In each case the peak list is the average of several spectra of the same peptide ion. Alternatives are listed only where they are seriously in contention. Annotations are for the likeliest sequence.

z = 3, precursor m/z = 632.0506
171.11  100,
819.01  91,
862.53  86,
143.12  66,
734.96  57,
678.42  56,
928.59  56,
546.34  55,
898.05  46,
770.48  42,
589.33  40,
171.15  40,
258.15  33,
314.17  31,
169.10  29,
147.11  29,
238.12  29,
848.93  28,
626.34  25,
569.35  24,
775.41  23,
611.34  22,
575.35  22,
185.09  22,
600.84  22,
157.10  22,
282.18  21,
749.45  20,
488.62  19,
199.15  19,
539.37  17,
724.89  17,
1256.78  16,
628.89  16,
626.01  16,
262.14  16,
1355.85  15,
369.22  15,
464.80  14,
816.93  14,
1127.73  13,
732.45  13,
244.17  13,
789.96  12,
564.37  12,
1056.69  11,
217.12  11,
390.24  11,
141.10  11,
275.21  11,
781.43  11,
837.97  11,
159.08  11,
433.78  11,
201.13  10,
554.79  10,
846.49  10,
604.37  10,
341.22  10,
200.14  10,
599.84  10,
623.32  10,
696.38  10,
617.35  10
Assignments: int PA-CO 141.10, a2 143.12, y1 147.11, int SP-CO 157.10, int AS 159.08, int PA 169.10, b2 171.11, int SP 185.09, int AK 200.14, b3 258.15, y2 262.14, int PAI 282.18, int SPAI 369.22, y3 390.24, y8++ 464.80, y15+++ 546.34, y10++ 564.37, y16+++ 575.35, y5 604.37, y11++ 628.89, y12++ 678.42, y13++ 734.96, y14++ 770.48, y15++ 819.01, y16++ 862.53, y17++ 898.05, y8 928.59, y9 1056.69, y10 1127.73, y11 1256.78, y12 1355.85
Assignment: VASPAIVEAKPVKTIKDK
Conf.: high
Molecular formula: C86H152N22O25
Cleavages seen: 14 of 17
From protein: Negative modulator of initiation of replication (seqA, P0AFY8)
Location: 51-68
Protein's organism: Escherichia coli

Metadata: Derived from Escherichia coli. Peptide fragmentation: HCD.